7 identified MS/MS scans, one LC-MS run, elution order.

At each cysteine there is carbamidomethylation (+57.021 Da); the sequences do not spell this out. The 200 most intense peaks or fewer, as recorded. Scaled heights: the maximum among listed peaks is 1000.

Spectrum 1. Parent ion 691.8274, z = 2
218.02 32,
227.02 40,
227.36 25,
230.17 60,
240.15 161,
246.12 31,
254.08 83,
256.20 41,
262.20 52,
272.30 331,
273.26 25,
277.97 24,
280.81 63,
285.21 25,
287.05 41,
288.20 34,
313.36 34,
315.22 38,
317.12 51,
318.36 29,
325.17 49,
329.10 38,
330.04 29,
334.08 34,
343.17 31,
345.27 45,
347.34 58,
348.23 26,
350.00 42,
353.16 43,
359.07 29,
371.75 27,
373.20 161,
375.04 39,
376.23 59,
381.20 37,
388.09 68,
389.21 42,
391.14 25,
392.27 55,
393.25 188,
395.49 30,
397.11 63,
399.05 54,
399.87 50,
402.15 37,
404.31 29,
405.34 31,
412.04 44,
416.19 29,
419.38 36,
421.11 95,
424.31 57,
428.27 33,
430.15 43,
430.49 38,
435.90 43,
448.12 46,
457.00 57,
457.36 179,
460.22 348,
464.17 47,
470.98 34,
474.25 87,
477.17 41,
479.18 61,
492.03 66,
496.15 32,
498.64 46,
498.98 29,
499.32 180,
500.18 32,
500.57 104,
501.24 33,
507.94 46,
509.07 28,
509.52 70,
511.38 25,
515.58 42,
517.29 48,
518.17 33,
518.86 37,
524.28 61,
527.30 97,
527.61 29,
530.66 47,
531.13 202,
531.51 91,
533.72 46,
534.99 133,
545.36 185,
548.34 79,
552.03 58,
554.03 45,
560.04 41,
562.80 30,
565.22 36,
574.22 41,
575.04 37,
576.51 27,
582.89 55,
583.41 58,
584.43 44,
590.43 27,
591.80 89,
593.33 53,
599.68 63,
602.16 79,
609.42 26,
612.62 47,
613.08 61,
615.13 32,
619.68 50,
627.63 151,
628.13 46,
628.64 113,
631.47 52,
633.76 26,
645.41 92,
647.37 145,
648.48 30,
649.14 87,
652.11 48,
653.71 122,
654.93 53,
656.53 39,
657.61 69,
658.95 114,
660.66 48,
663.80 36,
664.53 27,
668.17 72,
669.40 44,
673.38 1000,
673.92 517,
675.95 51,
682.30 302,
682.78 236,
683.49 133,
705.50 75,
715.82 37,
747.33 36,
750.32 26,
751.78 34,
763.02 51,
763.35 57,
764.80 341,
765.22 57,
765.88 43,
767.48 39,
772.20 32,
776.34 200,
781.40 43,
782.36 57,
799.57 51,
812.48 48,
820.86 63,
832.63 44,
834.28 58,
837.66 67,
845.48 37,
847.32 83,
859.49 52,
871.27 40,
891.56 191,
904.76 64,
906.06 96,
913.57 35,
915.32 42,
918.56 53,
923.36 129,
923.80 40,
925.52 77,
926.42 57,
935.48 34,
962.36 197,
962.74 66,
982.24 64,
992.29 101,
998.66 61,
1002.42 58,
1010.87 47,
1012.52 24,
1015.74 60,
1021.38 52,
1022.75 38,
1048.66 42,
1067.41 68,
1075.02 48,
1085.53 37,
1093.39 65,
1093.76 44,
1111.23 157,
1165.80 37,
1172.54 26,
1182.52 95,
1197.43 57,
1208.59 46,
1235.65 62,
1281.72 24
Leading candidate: VTGYADSSAASTPR (prob. 0.99)
Annotated peaks: 272.30 (y2) | 373.20 (y3) | 460.22 (y4) | 531.13 (y5) | 776.34 (y8) | 962.36 (y10) | 1182.52 (y12) | 591.80 (y12++) | 421.11 (b4) | 923.36 (b10) | 1208.59 (b13) | 254.08 (y2-H2O) | 240.15 (b3-H2O) | 474.25 (b5-H2O) | 834.28 (b9-H2O) | 992.29 (b11-H2O) | 1093.39 (b12-H2O) | 393.25 (a4) | 464.17 (a5) | 682.78 (precursor-H2O++)

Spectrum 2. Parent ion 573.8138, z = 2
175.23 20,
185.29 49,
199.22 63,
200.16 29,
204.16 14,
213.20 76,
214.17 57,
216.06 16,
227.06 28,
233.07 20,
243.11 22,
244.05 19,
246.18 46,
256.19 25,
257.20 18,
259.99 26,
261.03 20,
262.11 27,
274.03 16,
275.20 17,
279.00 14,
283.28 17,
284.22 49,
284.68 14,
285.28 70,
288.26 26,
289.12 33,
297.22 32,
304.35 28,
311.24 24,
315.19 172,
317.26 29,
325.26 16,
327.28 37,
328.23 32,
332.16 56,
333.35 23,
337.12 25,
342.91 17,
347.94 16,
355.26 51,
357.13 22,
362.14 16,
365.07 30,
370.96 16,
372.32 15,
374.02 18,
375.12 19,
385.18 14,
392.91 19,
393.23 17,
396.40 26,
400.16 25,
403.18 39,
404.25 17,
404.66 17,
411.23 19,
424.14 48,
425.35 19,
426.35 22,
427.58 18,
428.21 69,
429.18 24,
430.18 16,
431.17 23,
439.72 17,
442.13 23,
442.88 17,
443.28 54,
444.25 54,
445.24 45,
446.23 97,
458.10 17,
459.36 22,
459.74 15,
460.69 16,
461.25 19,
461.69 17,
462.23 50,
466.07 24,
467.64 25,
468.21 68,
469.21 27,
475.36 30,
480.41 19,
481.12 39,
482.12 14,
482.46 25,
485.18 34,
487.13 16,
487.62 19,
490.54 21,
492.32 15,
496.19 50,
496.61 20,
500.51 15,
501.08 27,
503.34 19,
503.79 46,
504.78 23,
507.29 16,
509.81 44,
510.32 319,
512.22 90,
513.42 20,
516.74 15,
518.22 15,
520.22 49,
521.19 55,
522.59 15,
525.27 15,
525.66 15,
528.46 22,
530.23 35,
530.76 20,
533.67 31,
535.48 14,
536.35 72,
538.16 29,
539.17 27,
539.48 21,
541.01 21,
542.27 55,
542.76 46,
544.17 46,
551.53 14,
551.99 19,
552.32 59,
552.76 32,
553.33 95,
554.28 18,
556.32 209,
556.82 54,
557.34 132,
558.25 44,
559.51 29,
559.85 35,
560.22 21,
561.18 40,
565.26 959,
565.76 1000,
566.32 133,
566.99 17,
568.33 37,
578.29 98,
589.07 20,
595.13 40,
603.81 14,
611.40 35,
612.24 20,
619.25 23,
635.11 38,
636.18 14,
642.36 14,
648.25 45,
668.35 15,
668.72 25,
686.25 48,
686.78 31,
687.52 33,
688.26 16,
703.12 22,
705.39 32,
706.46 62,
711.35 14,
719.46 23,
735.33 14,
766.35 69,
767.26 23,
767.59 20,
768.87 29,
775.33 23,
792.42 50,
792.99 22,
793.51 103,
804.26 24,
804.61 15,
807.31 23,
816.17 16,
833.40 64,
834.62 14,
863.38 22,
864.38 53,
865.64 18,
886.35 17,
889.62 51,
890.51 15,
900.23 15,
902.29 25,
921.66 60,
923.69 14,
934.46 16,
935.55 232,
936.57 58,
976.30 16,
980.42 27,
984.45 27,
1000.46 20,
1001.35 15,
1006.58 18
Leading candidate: VLAASQPYAAR (prob. 0.99)
Annotated peaks: 175.23 (y1) | 246.18 (y2) | 317.26 (y3) | 705.39 (y6) | 792.42 (y7) | 213.20 (b2) | 284.22 (b3) | 355.26 (b4) | 552.32 (b6-H2O) | 553.33 (b6-NH3) | 256.19 (a3) | 565.26 (precursor-H2O++) | 565.76 (precursor-NH3++) | 554.28 (b6-NH3 isotope)

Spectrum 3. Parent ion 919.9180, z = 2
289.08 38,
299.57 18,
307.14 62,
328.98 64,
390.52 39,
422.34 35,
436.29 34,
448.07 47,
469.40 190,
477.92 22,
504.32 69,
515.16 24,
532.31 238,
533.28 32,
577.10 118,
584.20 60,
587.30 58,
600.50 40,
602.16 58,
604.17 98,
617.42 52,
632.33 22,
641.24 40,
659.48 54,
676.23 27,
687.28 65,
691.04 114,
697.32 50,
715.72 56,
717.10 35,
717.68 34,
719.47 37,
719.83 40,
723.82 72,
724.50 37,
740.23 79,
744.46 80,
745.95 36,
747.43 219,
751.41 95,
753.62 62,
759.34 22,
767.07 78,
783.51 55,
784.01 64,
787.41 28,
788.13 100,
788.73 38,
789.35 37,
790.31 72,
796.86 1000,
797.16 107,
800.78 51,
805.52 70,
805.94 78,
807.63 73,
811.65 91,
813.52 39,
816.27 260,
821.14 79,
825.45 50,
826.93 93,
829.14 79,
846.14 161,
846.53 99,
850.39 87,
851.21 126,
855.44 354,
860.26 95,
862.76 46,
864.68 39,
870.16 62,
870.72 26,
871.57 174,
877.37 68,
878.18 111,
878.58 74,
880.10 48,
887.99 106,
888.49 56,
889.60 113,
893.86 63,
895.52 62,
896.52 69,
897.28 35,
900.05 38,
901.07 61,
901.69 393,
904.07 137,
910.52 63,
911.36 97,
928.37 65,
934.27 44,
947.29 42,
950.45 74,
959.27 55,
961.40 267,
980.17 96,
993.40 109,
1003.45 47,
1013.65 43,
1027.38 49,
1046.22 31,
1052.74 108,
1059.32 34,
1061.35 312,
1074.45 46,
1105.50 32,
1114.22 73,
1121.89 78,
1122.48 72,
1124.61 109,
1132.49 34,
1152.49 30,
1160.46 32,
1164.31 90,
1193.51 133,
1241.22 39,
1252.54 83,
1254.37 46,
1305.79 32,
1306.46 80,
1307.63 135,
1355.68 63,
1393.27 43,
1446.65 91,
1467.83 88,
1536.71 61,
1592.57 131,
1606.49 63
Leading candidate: FVPNEKYDEANPQCK (prob. 0.99)
Annotated peaks: 307.14 (y2) | 532.31 (y4) | 846.14 (y7) | 961.40 (y8) | 1124.61 (y9) | 1252.54 (y10) | 1592.57 (y13) | 796.86 (y13++) | 587.30 (b5) | 878.18 (b7) | 993.40 (b8) | 1122.48 (b9) | 1193.51 (b10) | 1307.63 (b11) | 289.08 (y2-H2O) | 515.16 (y4-NH3) | 697.32 (b6-H2O) | 860.26 (b7-H2O) | 1105.50 (b9-NH3) | 687.28 (a6) | 850.39 (a7) | 533.28 (y4 isotope)

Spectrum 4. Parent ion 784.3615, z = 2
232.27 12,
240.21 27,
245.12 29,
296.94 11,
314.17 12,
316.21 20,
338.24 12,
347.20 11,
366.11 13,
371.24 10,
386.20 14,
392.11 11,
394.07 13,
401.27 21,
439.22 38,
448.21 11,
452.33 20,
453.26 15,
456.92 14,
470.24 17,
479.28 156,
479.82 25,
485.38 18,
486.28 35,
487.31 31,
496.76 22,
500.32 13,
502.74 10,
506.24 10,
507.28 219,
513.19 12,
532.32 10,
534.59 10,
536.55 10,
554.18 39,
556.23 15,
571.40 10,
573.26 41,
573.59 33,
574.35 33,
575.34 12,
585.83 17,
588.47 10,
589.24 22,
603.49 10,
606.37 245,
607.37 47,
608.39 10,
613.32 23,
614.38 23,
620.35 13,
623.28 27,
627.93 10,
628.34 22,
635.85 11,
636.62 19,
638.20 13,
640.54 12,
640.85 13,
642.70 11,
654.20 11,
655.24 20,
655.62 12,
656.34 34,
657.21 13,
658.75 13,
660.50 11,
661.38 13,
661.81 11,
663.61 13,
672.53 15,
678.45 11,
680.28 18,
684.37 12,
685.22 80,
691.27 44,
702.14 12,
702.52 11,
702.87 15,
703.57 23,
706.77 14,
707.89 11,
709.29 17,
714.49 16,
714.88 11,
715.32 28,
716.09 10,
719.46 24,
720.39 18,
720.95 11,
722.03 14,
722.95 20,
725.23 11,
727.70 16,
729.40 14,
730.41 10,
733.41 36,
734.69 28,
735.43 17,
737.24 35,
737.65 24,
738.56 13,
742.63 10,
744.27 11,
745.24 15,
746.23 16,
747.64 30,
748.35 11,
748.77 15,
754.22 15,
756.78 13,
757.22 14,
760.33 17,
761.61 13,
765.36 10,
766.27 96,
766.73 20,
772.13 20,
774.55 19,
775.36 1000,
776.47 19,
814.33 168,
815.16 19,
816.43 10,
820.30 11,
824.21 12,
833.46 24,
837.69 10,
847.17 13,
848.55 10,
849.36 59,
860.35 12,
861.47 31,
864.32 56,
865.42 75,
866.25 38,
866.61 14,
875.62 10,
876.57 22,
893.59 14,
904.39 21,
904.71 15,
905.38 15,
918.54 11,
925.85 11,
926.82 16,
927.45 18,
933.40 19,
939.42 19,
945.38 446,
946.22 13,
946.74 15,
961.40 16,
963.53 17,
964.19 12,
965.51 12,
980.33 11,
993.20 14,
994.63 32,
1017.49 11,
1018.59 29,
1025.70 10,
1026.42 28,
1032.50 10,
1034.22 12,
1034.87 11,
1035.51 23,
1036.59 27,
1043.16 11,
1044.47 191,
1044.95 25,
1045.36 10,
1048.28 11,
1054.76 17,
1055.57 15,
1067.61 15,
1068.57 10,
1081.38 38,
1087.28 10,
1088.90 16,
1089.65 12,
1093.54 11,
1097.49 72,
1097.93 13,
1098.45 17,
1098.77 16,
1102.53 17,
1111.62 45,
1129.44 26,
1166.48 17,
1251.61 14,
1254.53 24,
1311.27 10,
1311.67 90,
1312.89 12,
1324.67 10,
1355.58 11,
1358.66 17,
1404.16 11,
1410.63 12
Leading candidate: QQGPIVMEMDTYR (prob. 0.99)
Annotated peaks: 439.22 (y3) | 554.18 (y4) | 685.22 (y5) | 814.33 (y6) | 945.38 (y7) | 1044.47 (y8) | 1254.53 (y10) | 1311.67 (y11) | 656.34 (y11++) | 623.28 (b6) | 1129.44 (b10) | 1026.42 (y8-H2O) | 240.21 (b2-NH3) | 507.28 (b5-NH3) | 606.37 (b6-NH3) | 865.42 (b8-H2O) | 1111.62 (b10-H2O) | 775.36 (precursor-H2O++) | 607.37 (b6-NH3 isotope) | 815.16 (y6 isotope) | 866.25 (b8-H2O isotope) | 946.22 (y7 isotope)

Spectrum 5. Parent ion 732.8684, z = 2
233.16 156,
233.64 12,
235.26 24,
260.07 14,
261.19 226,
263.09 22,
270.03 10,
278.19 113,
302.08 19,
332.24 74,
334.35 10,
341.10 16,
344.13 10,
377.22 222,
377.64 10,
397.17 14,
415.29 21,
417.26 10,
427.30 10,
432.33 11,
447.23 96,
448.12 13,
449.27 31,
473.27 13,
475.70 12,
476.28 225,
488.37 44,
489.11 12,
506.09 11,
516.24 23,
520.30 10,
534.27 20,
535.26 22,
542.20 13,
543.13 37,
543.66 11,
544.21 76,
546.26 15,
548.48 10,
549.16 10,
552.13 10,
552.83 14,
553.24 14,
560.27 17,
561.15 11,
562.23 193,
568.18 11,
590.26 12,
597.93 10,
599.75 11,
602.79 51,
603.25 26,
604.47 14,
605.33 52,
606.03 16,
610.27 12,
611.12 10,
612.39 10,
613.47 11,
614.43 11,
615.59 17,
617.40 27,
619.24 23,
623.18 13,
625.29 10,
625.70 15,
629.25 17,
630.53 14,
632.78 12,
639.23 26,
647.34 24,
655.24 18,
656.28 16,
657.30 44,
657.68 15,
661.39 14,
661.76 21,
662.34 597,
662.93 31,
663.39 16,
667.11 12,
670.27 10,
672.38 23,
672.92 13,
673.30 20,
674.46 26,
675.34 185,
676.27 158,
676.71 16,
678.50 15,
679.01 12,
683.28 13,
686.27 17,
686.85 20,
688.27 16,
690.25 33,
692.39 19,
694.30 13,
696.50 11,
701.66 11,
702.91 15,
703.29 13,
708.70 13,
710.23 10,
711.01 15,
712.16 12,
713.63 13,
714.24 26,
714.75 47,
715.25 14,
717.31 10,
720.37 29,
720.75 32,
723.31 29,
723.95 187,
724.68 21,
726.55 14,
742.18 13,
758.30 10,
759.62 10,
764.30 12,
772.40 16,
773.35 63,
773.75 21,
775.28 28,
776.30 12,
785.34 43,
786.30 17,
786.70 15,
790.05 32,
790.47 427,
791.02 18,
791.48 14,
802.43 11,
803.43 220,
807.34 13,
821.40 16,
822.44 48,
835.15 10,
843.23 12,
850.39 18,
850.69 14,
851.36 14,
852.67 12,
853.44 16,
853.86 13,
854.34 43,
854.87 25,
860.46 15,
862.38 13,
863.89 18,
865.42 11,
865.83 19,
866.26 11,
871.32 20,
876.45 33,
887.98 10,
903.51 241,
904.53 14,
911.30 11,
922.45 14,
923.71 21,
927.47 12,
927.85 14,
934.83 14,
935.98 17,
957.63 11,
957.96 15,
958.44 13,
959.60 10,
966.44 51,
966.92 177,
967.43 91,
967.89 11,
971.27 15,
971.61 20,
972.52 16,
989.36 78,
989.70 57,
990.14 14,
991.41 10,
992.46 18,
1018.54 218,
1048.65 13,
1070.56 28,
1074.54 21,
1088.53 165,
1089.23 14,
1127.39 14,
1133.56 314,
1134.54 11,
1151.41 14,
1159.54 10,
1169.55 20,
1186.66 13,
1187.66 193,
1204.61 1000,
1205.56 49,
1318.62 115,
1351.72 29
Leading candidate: IFADDLQGEVVMK (prob. 0.99)
Annotated peaks: 278.19 (y2) | 377.22 (y3) | 476.28 (y4) | 605.33 (y5) | 662.34 (y6) | 790.47 (y7) | 903.51 (y8) | 1018.54 (y9) | 1133.56 (y10) | 1204.61 (y11) | 602.79 (y11++) | 1351.72 (y12) | 261.19 (b2) | 332.24 (b3) | 447.23 (b4) | 562.23 (b5) | 675.34 (b6) | 803.43 (b7) | 989.36 (b9) | 1088.53 (b10) | 1187.66 (b11) | 1318.62 (b12) | 773.35 (y7-NH3) | 544.21 (b5-H2O) | 657.30 (b6-H2O) | 785.34 (b7-H2O) | 1070.56 (b10-H2O) | 1169.55 (b11-H2O) | 233.16 (a2) | 534.27 (a5) | 647.34 (a6) | 723.95 (precursor-H2O++) | 448.12 (b4 isotope) | 786.30 (b7-H2O isotope) | 904.53 (y8 isotope) | 1134.54 (y10 isotope) | 1205.56 (y11 isotope)

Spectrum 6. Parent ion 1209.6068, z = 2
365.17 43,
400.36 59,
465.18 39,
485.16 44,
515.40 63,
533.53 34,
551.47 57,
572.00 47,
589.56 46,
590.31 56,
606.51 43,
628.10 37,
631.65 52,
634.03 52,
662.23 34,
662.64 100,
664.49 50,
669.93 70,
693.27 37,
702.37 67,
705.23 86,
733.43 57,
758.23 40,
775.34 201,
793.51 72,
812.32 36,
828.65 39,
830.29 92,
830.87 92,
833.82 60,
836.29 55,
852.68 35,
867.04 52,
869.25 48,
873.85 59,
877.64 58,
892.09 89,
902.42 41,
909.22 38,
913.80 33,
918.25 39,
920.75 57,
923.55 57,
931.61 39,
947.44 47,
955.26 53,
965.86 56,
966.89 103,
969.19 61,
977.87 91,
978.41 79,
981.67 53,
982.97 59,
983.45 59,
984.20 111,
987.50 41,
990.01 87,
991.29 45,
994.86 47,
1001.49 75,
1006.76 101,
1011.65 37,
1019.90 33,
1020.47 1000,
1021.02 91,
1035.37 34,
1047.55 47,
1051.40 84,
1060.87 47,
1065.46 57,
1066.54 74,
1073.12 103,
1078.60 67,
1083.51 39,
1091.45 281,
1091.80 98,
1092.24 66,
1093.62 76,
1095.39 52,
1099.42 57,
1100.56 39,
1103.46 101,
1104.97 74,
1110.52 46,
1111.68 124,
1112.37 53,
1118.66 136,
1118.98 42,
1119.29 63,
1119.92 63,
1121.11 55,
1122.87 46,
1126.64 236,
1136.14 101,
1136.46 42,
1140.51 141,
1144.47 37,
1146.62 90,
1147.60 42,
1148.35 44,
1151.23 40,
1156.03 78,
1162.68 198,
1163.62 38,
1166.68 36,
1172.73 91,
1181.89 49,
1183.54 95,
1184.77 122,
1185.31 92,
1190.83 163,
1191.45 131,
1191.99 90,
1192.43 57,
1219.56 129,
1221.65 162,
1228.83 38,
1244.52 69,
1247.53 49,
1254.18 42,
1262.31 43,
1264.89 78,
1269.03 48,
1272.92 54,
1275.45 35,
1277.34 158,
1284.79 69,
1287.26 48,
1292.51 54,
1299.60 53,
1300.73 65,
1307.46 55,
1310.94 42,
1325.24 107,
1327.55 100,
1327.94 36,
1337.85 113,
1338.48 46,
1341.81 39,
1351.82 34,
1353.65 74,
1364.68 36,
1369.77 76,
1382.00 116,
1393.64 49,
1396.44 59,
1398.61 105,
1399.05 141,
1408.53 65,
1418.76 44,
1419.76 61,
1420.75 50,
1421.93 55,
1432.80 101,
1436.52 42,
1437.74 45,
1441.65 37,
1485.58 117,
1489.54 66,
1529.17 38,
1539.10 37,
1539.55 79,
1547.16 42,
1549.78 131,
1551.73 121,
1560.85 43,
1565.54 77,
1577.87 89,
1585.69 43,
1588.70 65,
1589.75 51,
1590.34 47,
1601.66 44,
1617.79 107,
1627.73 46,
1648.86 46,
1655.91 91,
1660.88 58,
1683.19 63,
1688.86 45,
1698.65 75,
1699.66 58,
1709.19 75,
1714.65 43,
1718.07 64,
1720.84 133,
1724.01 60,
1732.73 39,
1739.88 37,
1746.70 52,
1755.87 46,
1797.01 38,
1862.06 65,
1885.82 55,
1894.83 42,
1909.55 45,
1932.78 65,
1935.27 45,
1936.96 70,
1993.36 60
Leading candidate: QLLSTLNVNCIAAPSSSESAEVK (prob. 0.90)
Annotated peaks: 662.23 (y6) | 836.29 (y8) | 923.55 (y9) | 1020.47 (y10) | 1091.45 (y11) | 1162.68 (y12) | 1549.78 (y15) | 775.34 (y15++) | 1648.86 (y16) | 1327.55 (b12) | 1398.61 (b13) | 1126.64 (b10-NH3) | 1739.88 (b17-NH3) | 1163.62 (y12 isotope)

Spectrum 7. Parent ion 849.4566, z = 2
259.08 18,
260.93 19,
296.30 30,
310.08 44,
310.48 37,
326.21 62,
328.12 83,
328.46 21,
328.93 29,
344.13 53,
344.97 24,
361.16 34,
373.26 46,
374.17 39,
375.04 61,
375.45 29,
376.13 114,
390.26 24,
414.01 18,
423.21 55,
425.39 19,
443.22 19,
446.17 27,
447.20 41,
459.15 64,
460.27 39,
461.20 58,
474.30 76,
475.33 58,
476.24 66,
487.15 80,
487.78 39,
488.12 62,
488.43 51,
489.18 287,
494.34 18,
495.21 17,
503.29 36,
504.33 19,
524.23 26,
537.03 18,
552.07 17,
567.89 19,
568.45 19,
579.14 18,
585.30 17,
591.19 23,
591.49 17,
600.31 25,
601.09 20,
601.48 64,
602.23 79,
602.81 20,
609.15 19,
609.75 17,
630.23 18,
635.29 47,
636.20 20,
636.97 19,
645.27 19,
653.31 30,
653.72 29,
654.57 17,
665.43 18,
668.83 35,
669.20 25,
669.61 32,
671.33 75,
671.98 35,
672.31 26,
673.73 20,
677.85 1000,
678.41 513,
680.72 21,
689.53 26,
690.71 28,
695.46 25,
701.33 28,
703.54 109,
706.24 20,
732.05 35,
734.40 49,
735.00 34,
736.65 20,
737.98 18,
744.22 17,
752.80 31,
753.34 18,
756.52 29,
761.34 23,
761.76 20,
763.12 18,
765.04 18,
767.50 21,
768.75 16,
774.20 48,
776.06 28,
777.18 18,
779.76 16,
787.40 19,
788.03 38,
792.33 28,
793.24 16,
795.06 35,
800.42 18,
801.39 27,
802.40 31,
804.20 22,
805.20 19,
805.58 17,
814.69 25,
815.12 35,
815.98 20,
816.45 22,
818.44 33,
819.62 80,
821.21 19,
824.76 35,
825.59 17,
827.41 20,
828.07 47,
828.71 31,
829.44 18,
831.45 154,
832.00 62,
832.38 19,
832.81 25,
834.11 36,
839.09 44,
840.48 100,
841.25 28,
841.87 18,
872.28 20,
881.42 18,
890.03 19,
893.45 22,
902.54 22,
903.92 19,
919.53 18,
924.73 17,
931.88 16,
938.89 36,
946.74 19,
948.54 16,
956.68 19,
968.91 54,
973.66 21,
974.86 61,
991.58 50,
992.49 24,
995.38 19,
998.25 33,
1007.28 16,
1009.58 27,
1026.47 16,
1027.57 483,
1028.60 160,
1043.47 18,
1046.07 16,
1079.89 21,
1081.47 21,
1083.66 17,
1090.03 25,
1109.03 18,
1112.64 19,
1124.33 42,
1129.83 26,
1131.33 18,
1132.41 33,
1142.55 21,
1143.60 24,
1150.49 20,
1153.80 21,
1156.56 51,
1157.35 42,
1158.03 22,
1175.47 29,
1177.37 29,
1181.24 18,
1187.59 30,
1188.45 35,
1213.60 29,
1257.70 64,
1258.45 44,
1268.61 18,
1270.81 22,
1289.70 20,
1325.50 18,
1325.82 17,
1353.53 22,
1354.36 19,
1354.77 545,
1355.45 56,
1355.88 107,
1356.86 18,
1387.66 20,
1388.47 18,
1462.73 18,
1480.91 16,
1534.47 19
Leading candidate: ETIPTEPQIWITAAK (prob. 0.99)
Annotated peaks: 390.26 (y4) | 503.29 (y5) | 689.53 (y6) | 802.40 (y7) | 1027.57 (y9) | 1156.56 (y10) | 1257.70 (y11) | 1354.77 (y12) | 677.85 (y12++) | 344.13 (b3) | 373.26 (y4-NH3) | 326.21 (b3-H2O) | 423.21 (b4-H2O) | 524.23 (b5-H2O) | 653.31 (b6-H2O) | 991.58 (b9-H2O) | 840.48 (precursor-H2O++) | 1028.60 (y9 isotope)

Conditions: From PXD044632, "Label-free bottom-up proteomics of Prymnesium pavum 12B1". Taxon: Prymnesium parvum. Sample details: strain: 12B1; material: lyophilized cell pellet; extract: tryptic peptides (urea/SDS lysate). Protease for the digest: trypsin. Fragmentation by CID; spectra measured on Orbitrap Fusion. Fragment m/z values are accurate only to about 0.5.